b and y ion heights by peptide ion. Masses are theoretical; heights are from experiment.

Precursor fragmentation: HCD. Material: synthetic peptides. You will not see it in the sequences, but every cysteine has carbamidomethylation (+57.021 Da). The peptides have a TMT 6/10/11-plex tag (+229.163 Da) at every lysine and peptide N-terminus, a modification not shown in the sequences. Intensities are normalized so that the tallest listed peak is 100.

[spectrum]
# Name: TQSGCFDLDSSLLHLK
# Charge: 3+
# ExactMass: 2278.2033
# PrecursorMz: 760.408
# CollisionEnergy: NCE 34
313.713 <62> "y3^2";
331.218 <9> "b1";
370.255 <22> "y4^2";
376.276 <100> "y1";
426.797 <4> "y5^2";
459.276 <12> "b2";
470.313 <6> "y6^2";
489.360 <86> "y2";
513.829 <24> "y7^2";
546.308 <7> "b3";
571.343 <3> "y8^2";
603.330 <10> "b4";
626.419 <88> "y3";
627.885 <10> "y9^2";
739.503 <26> "y4";
763.361 <26> "b5";
852.587 <6> "y5";
895.933 <11> "b14^2";
910.429 <10> "b6";
939.619 <4> "y6";
952.475 <8> "b15^2";
1025.456 <39> "b7";
1138.540 <5> "b8";
1141.678 <5> "y8";
1253.567 <14> "b9";
1427.631 <6> "b11";
1540.715 <5> "b12";
1653.799 <7> "b13"

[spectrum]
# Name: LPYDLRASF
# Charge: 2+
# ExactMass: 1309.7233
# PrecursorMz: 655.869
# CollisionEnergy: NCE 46
166.086 <18> "y1";
253.118 <13> "y2";
324.155 <2> "y3";
343.254 <85> "b1";
440.307 <7> "b2";
480.257 <7> "y4";
494.295 <2> "b6^2";
593.341 <100> "y5";
708.367 <4> "y6";
718.397 <63> "b4";
831.481 <4> "b5";
871.431 <4> "y7";
968.484 <14> "y8"

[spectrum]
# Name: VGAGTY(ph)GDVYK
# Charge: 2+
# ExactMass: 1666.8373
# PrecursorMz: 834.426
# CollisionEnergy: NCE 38
329.239 <86> "b1";
376.276 <100> "y1";
386.260 <53> "b2";
457.297 <47> "b3";
514.319 <23> "b4";
539.339 <62> "y2";
577.770 <2> "y7^2";
615.366 <16> "b5";
638.407 <80> "y3";
753.434 <11> "y4";
810.456 <24> "y5";
858.396 <7> "b6";
915.417 <3> "b7";
1030.444 <45> "b8";
1053.486 <7> "y6";
1129.513 <11> "b9";
1154.533 <6> "y7";
1211.555 <18> "y8";
1282.592 <6> "y9";
1292.576 <11> "b10";
1339.613 <21> "y10"

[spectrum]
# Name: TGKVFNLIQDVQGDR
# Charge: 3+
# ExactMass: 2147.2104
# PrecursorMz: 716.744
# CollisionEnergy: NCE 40
175.119 <65> "y1";
290.146 <3> "y2";
331.218 <10> "b1";
347.167 <9> "y3";
373.252 <15> "b3^2";
388.239 <5> "b2";
422.786 <19> "b4^2";
475.226 <9> "y4";
496.321 <24> "b5^2";
553.342 <100> "b6^2";
574.294 <77> "y5";
609.884 <53> "b7^2";
666.426 <21> "b8^2";
689.321 <16> "y6";
730.456 <7> "b9^2";
745.497 <5> "b3";
787.969 <32> "b10^2";
817.380 <21> "y7";
837.503 <5> "b11^2";
844.566 <5> "b4";
901.532 <2> "b12^2";
909.507 <6> "y14^2";
930.464 <20> "y8";
987.557 <8> "b14^2";
991.634 <2> "b5";
1043.548 <10> "y9";
1105.677 <8> "b6";
1157.591 <11> "y10";
1218.761 <3> "b7";
1304.659 <12> "y11";
1331.845 <2> "b8";
1403.728 <5> "y12"

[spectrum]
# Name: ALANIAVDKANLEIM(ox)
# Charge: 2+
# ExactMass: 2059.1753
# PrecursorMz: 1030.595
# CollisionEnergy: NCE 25
166.053 <2> "y1";
279.137 <5> "y2";
301.207 <8> "b1";
414.291 <10> "b2";
485.328 <11> "b3";
599.371 <9> "b4";
677.927 <6> "b9^2";
712.456 <19> "b5";
713.445 <11> "b10^2";
770.467 <12> "b11^2";
783.493 <12> "b6";
827.009 <26> "b12^2";
882.561 <9> "b7";
891.530 <72> "b13^2";
948.072 <100> "b14^2";
997.588 <24> "b8";
1063.602 <15> "y7";
1178.629 <4> "y8";
1277.697 <2> "y9";
1348.734 <5> "y10";
1539.926 <2> "b11"

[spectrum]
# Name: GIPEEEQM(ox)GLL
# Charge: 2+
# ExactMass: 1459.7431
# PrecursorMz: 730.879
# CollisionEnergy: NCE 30
132.102 <3> "y1";
245.186 <7> "y2";
287.192 <6> "b1";
302.207 <2> "y3";
400.276 <100> "b2";
449.243 <4> "y4";
497.328 <2> "b3";
577.301 <9> "y5";
626.371 <44> "b4";
755.414 <56> "b5";
884.456 <53> "b6";
1012.515 <53> "b7";
1159.550 <9> "b8";
1216.572 <20> "b9"

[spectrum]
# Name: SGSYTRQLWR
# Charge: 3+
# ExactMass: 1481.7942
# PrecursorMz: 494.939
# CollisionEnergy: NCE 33
175.119 <100> "y1";
317.202 <5> "b1";
361.198 <34> "y2";
374.224 <7> "b2";
379.725 <12> "y5^2";
430.248 <6> "y6^2";
441.238 <45> "b6^2";
461.256 <67> "b3";
474.282 <40> "y3";
505.267 <40> "b7^2";
511.780 <5> "y7^2";
561.809 <99> "b8^2";
583.807 <14> "y9^2";
602.341 <51> "y4";
624.319 <49> "b4";
654.849 <94> "b9^2";
725.367 <13> "b5"